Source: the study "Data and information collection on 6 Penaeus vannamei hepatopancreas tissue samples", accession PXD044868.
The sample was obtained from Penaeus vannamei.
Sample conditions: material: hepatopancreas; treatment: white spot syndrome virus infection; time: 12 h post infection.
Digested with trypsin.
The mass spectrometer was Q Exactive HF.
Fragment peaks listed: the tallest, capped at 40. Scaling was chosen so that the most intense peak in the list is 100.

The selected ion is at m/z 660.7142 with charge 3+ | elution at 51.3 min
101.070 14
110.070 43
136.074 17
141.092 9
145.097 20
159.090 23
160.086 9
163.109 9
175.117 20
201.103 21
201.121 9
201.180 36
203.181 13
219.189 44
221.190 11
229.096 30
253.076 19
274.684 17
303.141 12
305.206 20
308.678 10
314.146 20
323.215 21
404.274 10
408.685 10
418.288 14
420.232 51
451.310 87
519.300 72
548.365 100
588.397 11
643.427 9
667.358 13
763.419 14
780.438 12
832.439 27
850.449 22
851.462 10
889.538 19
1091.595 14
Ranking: {"(itraq8)-DVPFSLQPMLPK(itraq8)": 0.99}
Modified residues: an iTRAQ 8-plex tag on the N-terminus and an iTRAQ 8-plex tag on K12 | Elemental formula: C78[13C]14H150N20[15N]2O23S | Precursor error: -8.5 ppm | Protein: 3-hydroxyisobutyryl-CoA hydrolase, mitochondrial (C7M84_025410, A0A3R7QX48) | Residues: 224-235 | Precursor neutral mass: 1979.121 Da | Order not fixed by the main ion series: P3-F4, L6-Q7, P8-L10
Matched peaks:
y1: 451.310
y2: 548.365
y2^2: 274.684
y5: 889.538
b1: 420.232
b2: 519.300
b4: 763.419
b5: 850.449
b7: 1091.595
b5-H2O: 832.439
int. PM-CO: 201.103
int. SL: 201.121
int. PM: 229.096
immonium Q: 101.070
whole tag: 305.206